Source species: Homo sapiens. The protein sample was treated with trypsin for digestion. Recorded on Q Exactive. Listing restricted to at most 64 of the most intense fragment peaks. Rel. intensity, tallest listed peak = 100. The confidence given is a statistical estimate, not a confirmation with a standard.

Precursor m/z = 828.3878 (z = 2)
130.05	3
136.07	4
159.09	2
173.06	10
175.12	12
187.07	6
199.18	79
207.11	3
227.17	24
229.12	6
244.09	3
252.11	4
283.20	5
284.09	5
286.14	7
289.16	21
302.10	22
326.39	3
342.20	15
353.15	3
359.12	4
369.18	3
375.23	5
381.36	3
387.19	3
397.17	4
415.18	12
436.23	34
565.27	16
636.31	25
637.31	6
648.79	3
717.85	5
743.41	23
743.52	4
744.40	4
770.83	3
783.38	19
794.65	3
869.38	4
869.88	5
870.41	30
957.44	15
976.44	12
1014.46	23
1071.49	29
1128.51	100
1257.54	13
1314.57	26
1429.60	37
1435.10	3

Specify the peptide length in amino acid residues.
17 amino acid residues.

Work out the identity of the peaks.
175.12 -> y1 +R, 289.16 -> y3 +GG, 436.23 -> y4 +F, 565.27 -> y5 +E, 636.31 -> y6 +A, 783.38 -> y7 +F, 870.41 -> y8 +S, 957.44 -> y9 +S, 1014.46 -> y10 +G, 1071.49 -> y11 +G, 1128.51 -> y12 +G, 1257.54 -> y13 +E, 1314.57 -> y14 +G, 1429.60 -> y15 +D, 227.17 -> b2 +LL, 342.20 -> b3 +D, 199.18 -> a2, 173.06 -> internal DG, 187.07 -> internal GE, 229.12 -> internal LD, 244.09 -> internal GEG, 284.09 -> internal DGE-H2O, 286.14 -> internal LDG, 302.10 -> internal DGE, 359.12 -> internal DGEG, 415.18 -> internal LDGE

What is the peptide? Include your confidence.
1. LLDGEGGGSSFAEFGGR (confident, 99%)

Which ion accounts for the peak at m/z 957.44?
It is y9 at m/z 957.44: the last 9 residues (SSFAEFGGR), charge 1+.